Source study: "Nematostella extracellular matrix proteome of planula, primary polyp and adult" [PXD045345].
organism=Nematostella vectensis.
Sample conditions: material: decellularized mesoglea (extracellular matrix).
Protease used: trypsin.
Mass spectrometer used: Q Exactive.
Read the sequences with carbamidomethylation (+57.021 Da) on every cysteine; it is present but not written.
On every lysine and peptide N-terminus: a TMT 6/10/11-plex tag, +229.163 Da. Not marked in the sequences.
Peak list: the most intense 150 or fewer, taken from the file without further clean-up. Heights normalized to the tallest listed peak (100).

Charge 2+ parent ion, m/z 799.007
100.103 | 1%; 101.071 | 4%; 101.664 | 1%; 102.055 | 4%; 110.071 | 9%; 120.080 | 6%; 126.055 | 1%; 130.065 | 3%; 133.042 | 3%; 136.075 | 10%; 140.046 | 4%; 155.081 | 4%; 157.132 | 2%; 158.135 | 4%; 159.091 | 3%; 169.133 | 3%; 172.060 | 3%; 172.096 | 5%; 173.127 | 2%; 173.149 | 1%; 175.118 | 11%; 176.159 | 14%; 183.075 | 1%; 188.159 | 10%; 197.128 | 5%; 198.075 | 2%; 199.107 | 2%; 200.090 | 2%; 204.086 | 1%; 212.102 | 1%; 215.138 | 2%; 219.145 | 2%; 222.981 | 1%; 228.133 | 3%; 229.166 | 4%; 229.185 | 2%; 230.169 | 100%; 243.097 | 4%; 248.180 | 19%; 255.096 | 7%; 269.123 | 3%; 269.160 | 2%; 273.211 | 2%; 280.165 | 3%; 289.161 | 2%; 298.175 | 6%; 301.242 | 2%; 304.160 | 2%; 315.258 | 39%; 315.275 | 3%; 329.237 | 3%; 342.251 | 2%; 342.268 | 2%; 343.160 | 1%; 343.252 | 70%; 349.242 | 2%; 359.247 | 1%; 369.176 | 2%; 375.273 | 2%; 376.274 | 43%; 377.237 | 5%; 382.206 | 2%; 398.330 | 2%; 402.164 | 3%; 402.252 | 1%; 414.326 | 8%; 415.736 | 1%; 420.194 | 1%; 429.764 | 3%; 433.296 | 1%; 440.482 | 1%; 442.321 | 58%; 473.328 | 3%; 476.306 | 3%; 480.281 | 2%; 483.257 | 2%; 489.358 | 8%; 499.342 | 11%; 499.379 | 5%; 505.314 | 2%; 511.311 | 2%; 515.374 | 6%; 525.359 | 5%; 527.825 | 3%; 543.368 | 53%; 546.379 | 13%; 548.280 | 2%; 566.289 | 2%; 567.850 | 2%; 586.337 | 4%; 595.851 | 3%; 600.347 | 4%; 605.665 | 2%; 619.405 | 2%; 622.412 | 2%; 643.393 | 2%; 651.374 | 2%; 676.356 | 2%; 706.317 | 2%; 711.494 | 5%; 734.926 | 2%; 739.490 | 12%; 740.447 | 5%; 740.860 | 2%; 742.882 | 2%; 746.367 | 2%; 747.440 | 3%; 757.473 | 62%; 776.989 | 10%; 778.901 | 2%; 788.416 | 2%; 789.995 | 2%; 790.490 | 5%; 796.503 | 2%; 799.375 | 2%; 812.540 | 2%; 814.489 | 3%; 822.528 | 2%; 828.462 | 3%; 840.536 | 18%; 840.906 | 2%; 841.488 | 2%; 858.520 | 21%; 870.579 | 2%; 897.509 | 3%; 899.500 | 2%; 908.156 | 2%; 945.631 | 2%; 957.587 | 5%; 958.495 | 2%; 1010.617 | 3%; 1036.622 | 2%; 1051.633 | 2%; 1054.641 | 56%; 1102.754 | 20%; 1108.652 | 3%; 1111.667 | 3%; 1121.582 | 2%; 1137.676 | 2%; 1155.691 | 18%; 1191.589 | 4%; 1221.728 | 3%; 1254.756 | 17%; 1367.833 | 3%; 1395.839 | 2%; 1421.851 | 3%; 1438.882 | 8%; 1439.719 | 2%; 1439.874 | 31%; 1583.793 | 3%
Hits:
* IVTPVTPNGIK (very strong, 99%)
Modifications: only the fixed ones
Backbone bonds with an ion: 9 of 10
Organism: Nematostella vectensis
Neutral mass: 1595.999 Da
Peak identities: 169.13: PV-CO internal; 197.13: PV internal; 199.11: TP internal; 212.10: PN internal; 230.17: cleaved tag; 269.12: PNG internal; 280.17: VTP-H2O internal; 298.18: VTP internal; 315.26: a1; 343.25: b1; 359.25: y1-NH3; 376.27: y1; 382.21: PNGI internal; 414.33: a2; 429.76: y6^2; 442.32: b2; 489.36: y2; 515.37: a3; 525.36: b3-H2O; 527.83: y8^2; 543.37: b3; 546.38: y3; 566.29: PVTPNG internal; 622.41: b4-H2O; 643.39: y4-NH3; 711.49: a5; 739.49: b5; 740.45: y5-NH3; 757.47: y5; 790.00: precursor-H2O^2; 790.49: precursor-NH3^2; 812.54: a6; 822.53: b6-H2O; 840.54: b6; 841.49: y6-NH3; 858.52: y6; 957.59: y7; 1036.62: y8-H2O; 1051.63: b8; 1054.64: y8; 1108.65: b9; 1137.68: y9-H2O; 1155.69: y9; 1221.73: b10; 1254.76: y10